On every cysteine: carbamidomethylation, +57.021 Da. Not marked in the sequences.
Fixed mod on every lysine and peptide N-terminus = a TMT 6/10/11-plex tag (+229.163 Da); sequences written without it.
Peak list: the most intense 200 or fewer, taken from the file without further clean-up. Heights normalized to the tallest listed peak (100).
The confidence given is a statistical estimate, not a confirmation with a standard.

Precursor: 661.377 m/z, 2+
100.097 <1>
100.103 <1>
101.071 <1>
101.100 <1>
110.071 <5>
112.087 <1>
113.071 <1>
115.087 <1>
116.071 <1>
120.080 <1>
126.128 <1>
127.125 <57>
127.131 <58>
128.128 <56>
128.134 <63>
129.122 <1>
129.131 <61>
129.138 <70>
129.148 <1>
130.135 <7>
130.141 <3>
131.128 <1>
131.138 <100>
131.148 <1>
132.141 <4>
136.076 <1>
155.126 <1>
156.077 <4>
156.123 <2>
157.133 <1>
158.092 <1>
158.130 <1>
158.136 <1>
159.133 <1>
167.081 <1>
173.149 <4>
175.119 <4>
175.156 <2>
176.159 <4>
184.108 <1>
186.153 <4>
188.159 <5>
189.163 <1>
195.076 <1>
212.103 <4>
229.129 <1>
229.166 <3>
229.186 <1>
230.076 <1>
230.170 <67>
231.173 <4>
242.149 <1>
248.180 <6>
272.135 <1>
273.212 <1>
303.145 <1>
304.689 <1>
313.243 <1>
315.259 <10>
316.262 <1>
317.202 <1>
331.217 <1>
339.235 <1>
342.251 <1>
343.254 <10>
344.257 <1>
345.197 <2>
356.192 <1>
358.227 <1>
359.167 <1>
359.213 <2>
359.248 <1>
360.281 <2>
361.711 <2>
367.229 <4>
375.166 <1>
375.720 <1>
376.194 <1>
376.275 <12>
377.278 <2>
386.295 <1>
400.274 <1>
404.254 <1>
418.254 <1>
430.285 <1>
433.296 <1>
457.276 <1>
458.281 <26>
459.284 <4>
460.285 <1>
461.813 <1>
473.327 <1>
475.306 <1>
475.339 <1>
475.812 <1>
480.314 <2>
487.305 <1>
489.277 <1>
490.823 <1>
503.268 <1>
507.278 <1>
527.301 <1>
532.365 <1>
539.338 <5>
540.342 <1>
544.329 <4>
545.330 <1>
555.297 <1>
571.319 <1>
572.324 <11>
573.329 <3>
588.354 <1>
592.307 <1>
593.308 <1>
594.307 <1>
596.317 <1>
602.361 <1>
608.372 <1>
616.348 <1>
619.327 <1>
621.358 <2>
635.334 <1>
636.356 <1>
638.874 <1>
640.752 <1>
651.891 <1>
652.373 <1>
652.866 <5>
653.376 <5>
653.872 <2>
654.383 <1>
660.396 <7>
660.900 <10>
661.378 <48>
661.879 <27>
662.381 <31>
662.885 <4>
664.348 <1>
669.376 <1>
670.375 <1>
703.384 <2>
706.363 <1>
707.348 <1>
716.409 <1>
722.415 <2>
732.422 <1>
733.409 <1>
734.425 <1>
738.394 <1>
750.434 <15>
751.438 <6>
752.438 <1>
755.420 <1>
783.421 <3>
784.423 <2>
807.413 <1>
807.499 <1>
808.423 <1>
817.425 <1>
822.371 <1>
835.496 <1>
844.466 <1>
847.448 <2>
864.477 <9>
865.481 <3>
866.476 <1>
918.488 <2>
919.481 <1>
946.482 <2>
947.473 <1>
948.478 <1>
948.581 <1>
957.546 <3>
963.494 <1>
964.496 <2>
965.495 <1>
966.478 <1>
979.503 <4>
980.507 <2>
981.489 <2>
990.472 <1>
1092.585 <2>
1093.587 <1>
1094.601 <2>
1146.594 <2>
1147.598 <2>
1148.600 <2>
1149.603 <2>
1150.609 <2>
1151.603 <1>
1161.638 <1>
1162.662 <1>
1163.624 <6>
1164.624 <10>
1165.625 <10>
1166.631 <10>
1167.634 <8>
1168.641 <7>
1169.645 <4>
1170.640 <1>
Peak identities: reporter at 131.138, reporter at 129.138, intact tag at 230.170, reporter at 128.134, reporter at 129.131, reporter at 127.131, reporter at 127.125, reporter at 128.128, precursor 2+ at 661.378, precursor 2+ M+2 at 662.381, precursor 2+ M+1 at 661.879, b2 at 458.281, y4 at 750.434, y1 at 376.275, b3 at 572.324, a1 at 315.259, b1 at 343.254, y5 at 864.477, reporter at 130.135, y4 M+1 at 751.438, y3 at 653.376, y2 at 539.338, precursor-NH3 2+ at 652.866, b2 M+1 at 459.284, y6 at 979.503, reporter M+1 at 132.141, intact tag M+1 at 231.173, a3 at 544.329, precursor 2+ M+3 at 662.885, b5 at 783.421, y5 M+1 at 865.481, reporter at 130.141, b3 M+1 at 573.329, y6 M+1 at 980.507, b6 at 946.482, y1 M+1 at 377.278, a6 at 918.488, b5 M+1 at 784.423, y5-NH3 at 847.448, b4 at 669.376, precursor-H2O 2+ at 652.373, y3-NH3 at 636.356, y2 M+1 at 540.342, b3-NH3 at 555.297, a1 M+1 at 316.262, a2 at 430.285, b1 M+1 at 344.257, a5 at 755.420, imm. Y at 136.076, y3 M+1 at 654.383, a3 M+1 at 545.330, y4 M+2 at 752.438, reporter at 126.128, b2 M+2 at 460.285, y4 2+ at 375.720, reporter at 131.148, int PNY at 375.166, b4 M+1 at 670.375, y4-H2O at 732.422, y1-NH3 at 359.248, y4-NH3 at 733.409
Peptide candidates:
#1 IDNPNYK - 99%
Mods: only the fixed ones
Chemical formula: C54[13C]8H98N12[15N]2O17
Calculated mass: 1320.7443 Da
Share of listed intensity explained: 78%
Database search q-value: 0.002
Termini: one end was not made by the enzyme

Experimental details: Source organism: Oreochromis niloticus niloticus. Tissue lysis in urea/SDS, reduction, alkylation, trypsin digestion, TMT labelling, pooling, high-pH reversed-phase fractionation, then nanoLC C18 with Q Exactive MS/MS (m/z 350-1300). Recorded for this sample: fraction: 10. Proteolysis was carried out with trypsin. How were the spectra acquired? On Q Exactive, using HCD.